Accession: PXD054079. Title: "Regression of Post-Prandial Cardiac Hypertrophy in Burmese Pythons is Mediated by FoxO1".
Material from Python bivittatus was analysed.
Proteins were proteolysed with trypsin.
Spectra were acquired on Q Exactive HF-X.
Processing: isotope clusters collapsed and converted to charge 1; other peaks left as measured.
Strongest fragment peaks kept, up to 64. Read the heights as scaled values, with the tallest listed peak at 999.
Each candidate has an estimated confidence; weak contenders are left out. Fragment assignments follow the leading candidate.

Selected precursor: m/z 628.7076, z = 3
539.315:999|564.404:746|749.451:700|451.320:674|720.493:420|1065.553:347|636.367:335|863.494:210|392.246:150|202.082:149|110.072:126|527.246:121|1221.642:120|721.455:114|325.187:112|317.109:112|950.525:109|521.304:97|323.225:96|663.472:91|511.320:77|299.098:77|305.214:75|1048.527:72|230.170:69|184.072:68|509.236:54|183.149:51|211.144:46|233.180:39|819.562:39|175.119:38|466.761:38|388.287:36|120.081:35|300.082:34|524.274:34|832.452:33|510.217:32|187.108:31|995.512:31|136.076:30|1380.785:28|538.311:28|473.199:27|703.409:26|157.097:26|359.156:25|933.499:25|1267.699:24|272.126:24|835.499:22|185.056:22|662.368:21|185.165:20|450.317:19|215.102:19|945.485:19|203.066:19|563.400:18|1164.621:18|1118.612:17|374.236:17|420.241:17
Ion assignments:
451.320 → y1 +K[+304.2071]
564.404 → y2 +L
663.472 → y3 +V
720.493 → y4 +G
819.562 → y5 +V
392.246 → b1 +[+304.2071]-S
539.315 → b2 +F
636.367 → b3 +P
749.451 → b4 +I
863.494 → b5 +N
950.525 → b6 +S
1065.553 → b7 +D
1164.621 → b8 +V
1221.642 → b9 +G
521.304 → b2-H2O
933.499 → b6-NH3
1048.527 → b7-NH3
721.455 → a4
835.499 → a5
157.097 → int VG
183.149 → int PI-CO
184.072 → int NS-H2O
185.056 → int SD-H2O
187.108 → int DV-CO
202.082 → int NS
203.066 → int SD
211.144 → int PI
215.102 → int DV
272.126 → int DVG
299.098 → int NSD-H2O
317.109 → int NSD
325.187 → int PIN
359.156 → int SDVG
527.246 → int PINSD
120.081 → imm. F
305.214 → tag ion
Candidate peptides:
#1 [+304.2071]-SFPINSDVGVLK[+304.2071] 0.99
Modifications: a TMTpro tag on the N-terminus and a TMTpro tag on K12
Theoretical neutral mass: 1883.1013 Da
Bonds covered: 11 of 11
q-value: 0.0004
Protein match: Coatomer subunit delta (ARCN1, A0A9F2KUM3)
Location: 329-340
Precursor neutral mass: 1883.101 Da
Order not shown by the fragments: none